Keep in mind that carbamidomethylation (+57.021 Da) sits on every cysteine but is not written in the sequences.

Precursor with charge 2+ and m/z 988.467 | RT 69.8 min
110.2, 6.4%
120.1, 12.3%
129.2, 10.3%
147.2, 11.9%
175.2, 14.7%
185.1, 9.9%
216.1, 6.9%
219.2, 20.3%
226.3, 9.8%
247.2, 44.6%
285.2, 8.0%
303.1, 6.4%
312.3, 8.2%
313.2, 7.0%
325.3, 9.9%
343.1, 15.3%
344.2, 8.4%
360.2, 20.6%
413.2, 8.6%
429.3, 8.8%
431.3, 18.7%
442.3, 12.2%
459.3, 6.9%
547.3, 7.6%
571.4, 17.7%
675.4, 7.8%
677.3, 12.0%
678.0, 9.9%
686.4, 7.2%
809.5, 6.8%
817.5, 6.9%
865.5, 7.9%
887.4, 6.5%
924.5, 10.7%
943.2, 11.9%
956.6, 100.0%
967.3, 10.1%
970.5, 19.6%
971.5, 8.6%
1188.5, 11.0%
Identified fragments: 147.2 (y1) | 459.3 (y4) | 971.5 (y8) | 1188.5 (y10) | 865.5 (y15²⁺) | 247.2 (b2) | 431.3 (b4) | 675.4 (b6) | 129.2 (y1-H2O) | 442.3 (y4-NH3) | 571.4 (y5-NH3) | 686.4 (y6-NH3) | 413.2 (b4-H2O) | 219.2 (a2) | 343.1 (y3-NH3 or b3-NH3) | 360.2 (y3 or b3) | 110.2 (imm. H) | 120.1 (imm. F)
Candidate sequences:
  VFIAEDLGCHMDEVNVK: 0.99
Monoisotopic mass: 1974.9179 Da
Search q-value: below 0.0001
Precursor neutral mass: 1974.919 Da

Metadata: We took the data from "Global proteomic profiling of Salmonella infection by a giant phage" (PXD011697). Conditions of this sample: organism: Salmonella enterica serovar Typhimurium; material: cells; medium: M9CA medium with glucose. Proteolysis: trypsin. Spectra were acquired on Orbitrap Fusion Lumos. The fragment scans are low resolution (about ±0.5 m/z).